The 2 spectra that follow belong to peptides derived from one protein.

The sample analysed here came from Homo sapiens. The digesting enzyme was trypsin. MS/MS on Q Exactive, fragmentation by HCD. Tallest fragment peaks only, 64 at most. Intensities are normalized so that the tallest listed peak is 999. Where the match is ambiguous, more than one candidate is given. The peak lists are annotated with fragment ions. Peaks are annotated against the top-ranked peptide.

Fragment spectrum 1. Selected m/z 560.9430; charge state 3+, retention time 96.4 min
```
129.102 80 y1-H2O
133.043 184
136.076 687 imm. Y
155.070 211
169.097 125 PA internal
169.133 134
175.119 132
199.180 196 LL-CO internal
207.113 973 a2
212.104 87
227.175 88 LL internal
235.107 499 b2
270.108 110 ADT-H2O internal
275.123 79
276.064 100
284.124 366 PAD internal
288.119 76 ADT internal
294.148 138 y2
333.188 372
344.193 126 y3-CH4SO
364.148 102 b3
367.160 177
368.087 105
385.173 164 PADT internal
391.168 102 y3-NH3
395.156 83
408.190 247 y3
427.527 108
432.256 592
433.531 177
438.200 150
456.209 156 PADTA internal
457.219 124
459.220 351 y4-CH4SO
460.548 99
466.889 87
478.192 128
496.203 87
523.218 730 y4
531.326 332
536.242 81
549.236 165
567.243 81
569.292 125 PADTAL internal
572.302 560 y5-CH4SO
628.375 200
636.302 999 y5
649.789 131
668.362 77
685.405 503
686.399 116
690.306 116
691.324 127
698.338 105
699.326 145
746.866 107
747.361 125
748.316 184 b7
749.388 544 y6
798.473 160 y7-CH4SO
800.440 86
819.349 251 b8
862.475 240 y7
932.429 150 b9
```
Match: AYEPADTALLLDNM[+15.9949]K
Reliability: firm, 99%

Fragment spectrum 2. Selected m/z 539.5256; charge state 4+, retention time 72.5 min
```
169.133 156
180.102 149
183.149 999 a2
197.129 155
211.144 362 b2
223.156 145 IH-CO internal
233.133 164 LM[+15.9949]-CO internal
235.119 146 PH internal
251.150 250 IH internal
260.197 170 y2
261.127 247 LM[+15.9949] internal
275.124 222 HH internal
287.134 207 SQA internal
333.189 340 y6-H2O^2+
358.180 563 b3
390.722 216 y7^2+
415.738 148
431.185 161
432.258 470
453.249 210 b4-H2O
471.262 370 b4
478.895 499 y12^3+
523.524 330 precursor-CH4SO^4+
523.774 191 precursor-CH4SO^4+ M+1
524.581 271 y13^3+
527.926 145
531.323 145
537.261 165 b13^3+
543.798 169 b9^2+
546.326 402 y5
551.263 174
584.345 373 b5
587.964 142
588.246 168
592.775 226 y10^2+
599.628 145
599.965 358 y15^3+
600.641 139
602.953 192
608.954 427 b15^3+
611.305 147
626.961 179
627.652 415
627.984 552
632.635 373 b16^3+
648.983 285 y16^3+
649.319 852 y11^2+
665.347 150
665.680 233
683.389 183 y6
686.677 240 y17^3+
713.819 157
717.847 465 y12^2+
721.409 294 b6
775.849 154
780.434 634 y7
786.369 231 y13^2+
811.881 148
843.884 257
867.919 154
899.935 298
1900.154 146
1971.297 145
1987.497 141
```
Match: PLM[+15.9949]IIHHLDEC[+57.0215]PHSQALK
Reliability: firm, 99%

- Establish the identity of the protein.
  Anterior gradient protein 2 homolog (AGR2, O95994).

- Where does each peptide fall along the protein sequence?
  PLMIIHHLDECPHSQALK (71-88), AYEPADTALLLDNMK (151-165).

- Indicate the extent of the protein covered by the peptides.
  That is 33 of 175 residues, so 19%.